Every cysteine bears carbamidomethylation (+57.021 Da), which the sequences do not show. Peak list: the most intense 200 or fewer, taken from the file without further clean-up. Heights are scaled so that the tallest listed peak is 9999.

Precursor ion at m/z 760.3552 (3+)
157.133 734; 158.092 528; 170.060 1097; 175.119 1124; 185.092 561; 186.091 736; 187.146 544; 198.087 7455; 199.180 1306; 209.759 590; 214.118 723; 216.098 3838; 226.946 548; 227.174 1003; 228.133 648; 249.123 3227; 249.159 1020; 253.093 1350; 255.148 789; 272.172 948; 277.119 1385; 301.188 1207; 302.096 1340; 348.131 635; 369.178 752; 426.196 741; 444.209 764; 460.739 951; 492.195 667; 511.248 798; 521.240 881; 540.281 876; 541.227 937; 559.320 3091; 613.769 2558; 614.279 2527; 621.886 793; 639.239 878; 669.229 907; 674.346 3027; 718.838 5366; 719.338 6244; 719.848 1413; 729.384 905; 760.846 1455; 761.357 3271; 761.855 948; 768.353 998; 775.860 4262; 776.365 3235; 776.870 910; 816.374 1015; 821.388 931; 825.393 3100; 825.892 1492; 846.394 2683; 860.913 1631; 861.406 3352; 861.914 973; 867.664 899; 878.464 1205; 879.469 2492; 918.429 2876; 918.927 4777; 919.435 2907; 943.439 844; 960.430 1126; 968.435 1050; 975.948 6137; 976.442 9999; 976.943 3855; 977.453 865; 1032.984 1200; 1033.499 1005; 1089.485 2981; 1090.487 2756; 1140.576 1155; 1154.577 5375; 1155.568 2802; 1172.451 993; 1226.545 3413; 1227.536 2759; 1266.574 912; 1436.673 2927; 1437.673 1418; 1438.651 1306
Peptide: GSALDDAVNPLHENGDDSLSPR
Probability: 99%
Other candidates: nothing close
Molecular formula: C93H147N29O38 | Calculated monoisotopic mass: 2278.0462 Da | Bonds covered: 15 of 21 | From protein: PHD finger protein 20 (PHF20, Q9BVI0) | Residues: 861-882 | Measured neutral mass: 2278.044 Da
Fragment matches: 158.092 (y1-NH3), 175.119 (y1), 185.092 (int(SP)), 198.087 (b3-H2O), 214.118 (int(VN)), 216.098 (b3), 228.133 (y4-NH3²⁺), 255.148 (y2-NH3), 272.172 (y2), 302.096 (int(DDA)), 426.196 (b5-H2O), 444.209 (b5), 541.227 (b6-H2O), 559.320 (y5), 613.769 (y11²⁺), 674.346 (y6), 718.838 (y13²⁺), 719.338 (y13²⁺ 13C), 775.860 (y14²⁺), 776.365 (y14²⁺ 13C), 776.870 (y14²⁺ 13C2), 825.393 (y15²⁺), 825.892 (y15²⁺ 13C), 846.394 (y8), 860.913 (y16²⁺), 861.406 (y16²⁺ 13C), 861.914 (y16²⁺ 13C2), 918.429 (y17²⁺), 918.927 (y17²⁺ 13C), 919.435 (y17²⁺ 13C2), 960.430 (y9), 975.948 (y18²⁺), 976.442 (y18²⁺ 13C), 976.943 (y18²⁺ 13C2), 1089.485 (y10), 1090.487 (y10 13C), 1226.545 (y11), 1436.673 (y13), 1437.673 (y13 13C)

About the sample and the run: The sample under study is from Homo sapiens. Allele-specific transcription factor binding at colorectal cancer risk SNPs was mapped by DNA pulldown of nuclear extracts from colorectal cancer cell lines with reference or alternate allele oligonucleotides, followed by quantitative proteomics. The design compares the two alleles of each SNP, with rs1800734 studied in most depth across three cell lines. Recorded for this sample: strain: LoVo. For digestion, trypsin was used. Fragmentation type: HCD.